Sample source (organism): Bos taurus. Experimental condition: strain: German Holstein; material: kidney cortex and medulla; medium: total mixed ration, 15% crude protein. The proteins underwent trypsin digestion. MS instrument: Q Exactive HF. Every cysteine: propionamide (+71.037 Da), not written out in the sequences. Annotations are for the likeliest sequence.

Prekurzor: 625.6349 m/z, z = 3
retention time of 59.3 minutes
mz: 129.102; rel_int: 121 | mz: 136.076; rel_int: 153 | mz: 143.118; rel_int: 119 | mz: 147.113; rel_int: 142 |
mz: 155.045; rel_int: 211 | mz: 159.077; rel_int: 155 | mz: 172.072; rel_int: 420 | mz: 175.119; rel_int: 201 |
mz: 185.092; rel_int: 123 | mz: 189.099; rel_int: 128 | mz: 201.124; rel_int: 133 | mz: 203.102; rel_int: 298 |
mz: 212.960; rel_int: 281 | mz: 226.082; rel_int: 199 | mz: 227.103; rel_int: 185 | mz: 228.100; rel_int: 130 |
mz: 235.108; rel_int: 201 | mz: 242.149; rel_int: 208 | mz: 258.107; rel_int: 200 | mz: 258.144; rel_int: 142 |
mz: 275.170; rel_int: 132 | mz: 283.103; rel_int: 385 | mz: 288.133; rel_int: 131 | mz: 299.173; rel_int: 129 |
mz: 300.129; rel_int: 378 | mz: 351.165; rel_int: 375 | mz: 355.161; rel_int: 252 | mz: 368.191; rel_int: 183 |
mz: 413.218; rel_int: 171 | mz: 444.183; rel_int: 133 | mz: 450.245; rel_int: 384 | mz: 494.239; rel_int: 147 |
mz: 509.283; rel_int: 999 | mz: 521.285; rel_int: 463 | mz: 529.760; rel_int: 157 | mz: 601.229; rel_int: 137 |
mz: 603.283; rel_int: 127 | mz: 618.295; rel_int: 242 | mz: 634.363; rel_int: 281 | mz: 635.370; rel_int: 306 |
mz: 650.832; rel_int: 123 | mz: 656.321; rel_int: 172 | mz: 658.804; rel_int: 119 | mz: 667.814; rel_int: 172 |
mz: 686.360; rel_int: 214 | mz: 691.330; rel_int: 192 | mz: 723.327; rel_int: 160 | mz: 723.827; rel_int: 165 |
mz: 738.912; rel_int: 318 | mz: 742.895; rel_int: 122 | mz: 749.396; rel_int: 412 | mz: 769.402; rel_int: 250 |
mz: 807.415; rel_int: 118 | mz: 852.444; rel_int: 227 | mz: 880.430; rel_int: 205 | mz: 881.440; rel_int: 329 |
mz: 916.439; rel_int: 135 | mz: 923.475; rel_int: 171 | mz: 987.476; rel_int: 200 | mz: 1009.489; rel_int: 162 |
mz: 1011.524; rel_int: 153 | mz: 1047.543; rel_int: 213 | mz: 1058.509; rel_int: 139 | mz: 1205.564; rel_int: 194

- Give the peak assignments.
  147.11 is y1 +K; 275.17 is y2 +Q; 509.28 is y4 +PH; 656.32 is y5 +M[Oxidation]; 769.40 is y6 +L; 916.44 is y7 +M[Oxidation]; 987.48 is y8 +A; 494.24 is y8++; 1058.51 is y9 +A; 529.76 is y9++; 1205.56 is y10 +F; 667.81 is y11++ +E; 172.07 is b2 +GN; 300.13 is b3 +Q; 413.22 is b4 +L; 129.10 is y1-H2O; 258.14 is y2-NH3; 852.44 is y7-CH4SO; 923.48 is y8-CH4SO; 658.80 is y11-H2O++; 723.33 is y12-NH3++; 155.05 is b2-NH3; 283.10 is b3-NH3; 723.83 is y12-NH3++ 13C

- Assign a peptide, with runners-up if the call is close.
  GNQLQEFAAM[Oxidation]LM[Oxidation]PHQK - confident

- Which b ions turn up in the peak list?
  b2, b3 and b4.

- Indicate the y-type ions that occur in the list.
  y1, y2, y4, y5, y6, y7, y8, y9, y10 and y11.

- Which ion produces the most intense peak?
  The ion observed at m/z 509.283 is y4. It represents the last 4 residues (PHQK), charge 1+.

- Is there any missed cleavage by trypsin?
  No.